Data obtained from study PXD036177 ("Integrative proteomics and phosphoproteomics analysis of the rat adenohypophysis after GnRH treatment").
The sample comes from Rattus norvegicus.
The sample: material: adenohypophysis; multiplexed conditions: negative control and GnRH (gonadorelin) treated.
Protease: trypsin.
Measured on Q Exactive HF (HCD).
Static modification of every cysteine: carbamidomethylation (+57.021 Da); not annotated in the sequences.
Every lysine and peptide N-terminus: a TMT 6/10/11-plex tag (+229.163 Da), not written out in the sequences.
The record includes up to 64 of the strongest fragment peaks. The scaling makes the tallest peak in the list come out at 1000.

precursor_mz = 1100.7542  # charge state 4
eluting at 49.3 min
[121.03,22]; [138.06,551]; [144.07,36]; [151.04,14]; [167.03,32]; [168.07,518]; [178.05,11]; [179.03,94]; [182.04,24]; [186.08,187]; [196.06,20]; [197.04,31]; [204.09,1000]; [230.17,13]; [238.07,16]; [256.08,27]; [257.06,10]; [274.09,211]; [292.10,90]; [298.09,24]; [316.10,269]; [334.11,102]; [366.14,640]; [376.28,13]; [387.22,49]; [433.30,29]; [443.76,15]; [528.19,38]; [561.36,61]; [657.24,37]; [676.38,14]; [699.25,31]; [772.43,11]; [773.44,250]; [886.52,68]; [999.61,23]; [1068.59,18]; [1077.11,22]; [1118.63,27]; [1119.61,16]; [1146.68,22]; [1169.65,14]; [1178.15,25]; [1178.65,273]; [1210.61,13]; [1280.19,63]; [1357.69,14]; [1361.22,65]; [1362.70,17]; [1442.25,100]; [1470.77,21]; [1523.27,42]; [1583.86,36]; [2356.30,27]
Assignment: YTGN(+2245.80)ASALFILPDQGK via the M+1 peak (prob. 90%)
Intensity explained: 83%
Backbone bonds with an ion: 8 of 15
Neutral mass: 4398.988 Da (M+1 peak)
Explained peaks:
HexNAc fragment	138.06
HexNAc fragment	144.07
HexNAc-2H2O	168.07
HexNAc-H2O	186.08
HexNAc	204.09
tag ion	230.17
NeuAc-H2O	274.09
NeuAc	292.10
HexHexNAc	366.14
y1	376.28
y5++	387.22
y2	433.30
y6++	443.76
Hex2HexNAc	528.19
y3	561.36
HexHexNAcNeuAc	657.24
y4	676.38
y5	773.44
y6	886.52
y7	999.61
Y0++	1077.11
y8	1146.68
Y1++	1178.65
Y2++	1280.19
Y3++	1361.22
Y4++	1442.25
Y5++	1523.27
Y1	2356.30